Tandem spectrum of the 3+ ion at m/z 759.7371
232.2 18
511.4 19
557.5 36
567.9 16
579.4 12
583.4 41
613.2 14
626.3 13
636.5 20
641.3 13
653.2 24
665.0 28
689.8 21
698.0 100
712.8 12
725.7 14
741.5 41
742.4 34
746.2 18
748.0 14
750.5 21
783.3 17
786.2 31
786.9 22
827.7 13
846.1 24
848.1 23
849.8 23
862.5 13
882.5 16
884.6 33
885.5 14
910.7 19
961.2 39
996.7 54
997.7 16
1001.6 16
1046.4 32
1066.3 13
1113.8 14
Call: SVVATEAEKVELHGMIPPIEK (secure, 99%)
Modifications: none
Elemental formula: C101H169N25O32S
Calculated monoisotopic mass: 2276.2086 Da
Error: -8.4 ppm
Matched intensity: 43%
Bond coverage: 13 of 20
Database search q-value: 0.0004
Source protein: Dynein axonemal light chain 1 (LC1, Q9XHH2)
Protein positions: 19-39
Organism: Chlamydomonas reinhardtii
Interpreted peaks: 511.4 is y9++, 567.9 is y10++, 583.4 is y5, 665.0 is y18+++, 725.7 is b14++, 746.2 is y13++, 827.7 is y7, 846.1 is y15++, 848.1 is b16++, 884.6 is y8, 885.5 is y8 M+1, 910.7 is y16++, 961.2 is y17++, 996.7 is y18++, 1001.6 is b19++, 1046.4 is y19++, 1066.3 is b20++

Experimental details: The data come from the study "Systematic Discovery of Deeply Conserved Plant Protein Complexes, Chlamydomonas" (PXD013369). In terms of species, the sample is from Chlamydomonas reinhardtii. Sample conditions: run type: fraction series; strain: UTEX 2337 (cell wall-less); material: whole cells; extract: nuclear extract (CelLytic PN kit); method: size exclusion fractionation (BioSep-SEC-s4000), Orbitrap Fusion; fraction: 34. Digestion enzyme: trypsin. Fragments were measured at unit resolution, so match them within 0.5 m/z.